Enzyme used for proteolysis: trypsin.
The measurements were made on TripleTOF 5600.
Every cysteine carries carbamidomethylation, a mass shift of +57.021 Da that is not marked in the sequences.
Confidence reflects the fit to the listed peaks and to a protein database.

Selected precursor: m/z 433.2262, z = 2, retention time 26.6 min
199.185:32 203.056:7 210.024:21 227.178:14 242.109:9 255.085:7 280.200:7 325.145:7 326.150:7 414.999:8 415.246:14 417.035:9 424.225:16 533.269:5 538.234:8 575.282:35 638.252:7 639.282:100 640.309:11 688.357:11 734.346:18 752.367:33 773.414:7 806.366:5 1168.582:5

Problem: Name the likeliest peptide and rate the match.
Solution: {"ILTDM[Oxidation]TR": "95%"}

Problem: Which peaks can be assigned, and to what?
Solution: b2 227.18, prec-H2O 2+ 424.23, y4 538.23, y5-CH4SO 575.28, y5 639.28, y6-H2O 734.35, y6 752.37

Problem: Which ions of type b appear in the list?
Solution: b2.